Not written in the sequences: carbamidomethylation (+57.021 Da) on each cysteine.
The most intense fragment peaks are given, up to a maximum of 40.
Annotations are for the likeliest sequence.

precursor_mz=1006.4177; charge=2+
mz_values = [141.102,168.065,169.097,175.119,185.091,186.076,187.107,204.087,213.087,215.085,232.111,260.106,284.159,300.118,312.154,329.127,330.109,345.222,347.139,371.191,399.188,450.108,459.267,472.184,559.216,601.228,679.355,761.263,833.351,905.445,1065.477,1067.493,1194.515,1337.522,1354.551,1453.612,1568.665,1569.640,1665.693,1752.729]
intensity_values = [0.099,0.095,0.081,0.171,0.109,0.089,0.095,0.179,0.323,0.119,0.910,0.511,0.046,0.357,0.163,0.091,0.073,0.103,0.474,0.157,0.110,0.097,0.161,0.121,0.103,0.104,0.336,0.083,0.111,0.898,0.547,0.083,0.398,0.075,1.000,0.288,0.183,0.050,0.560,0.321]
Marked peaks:
m/z 175.119: y1 +R
m/z 345.222: y3 +GL
m/z 459.267: y4 +N
m/z 679.355: y6 +GY
m/z 905.445: y8 +PE
m/z 1065.477: y9 +C
m/z 1194.515: y10 +E
m/z 1354.551: y11 +C
m/z 1453.612: y12 +V
m/z 1665.693: y14 +PD
m/z 833.351: y14 2+
m/z 1752.729: y15 +S
m/z 260.106: b2 +CV
m/z 347.139: b3 +S
m/z 559.216: b5 +PD
m/z 1337.522: y11-NH3
m/z 329.127: b3-H2O
m/z 232.111: a2
m/z 169.097: internal VS-H2O
m/z 185.091: internal SP
m/z 187.107: internal VS
m/z 213.087: internal PD
m/z 284.159: internal VSP
m/z 300.118: internal SPD
m/z 312.154: internal PDV
m/z 399.188: internal VSPD
m/z 450.108: internal CEC
m/z 472.184: internal PDVC
m/z 601.228: internal PDVCE
m/z 761.263: internal PDVCEC
Candidates, best first:
- CVSPDVCECPEGYNGLR, secure
Modifications: only the fixed ones; Formula: C81H126N24O30S3; Monoisotopic mass: 2010.8234 Da; Share of listed intensity explained: 89%; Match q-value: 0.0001; Protein: Uncharacterized protein (DPMN_153821, A0A9D4FQL9)

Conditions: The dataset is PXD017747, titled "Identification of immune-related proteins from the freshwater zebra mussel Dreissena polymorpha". The specimen is from Dreissena polymorpha. The proteins underwent trypsin digestion. The spectra were recorded on Q Exactive HF.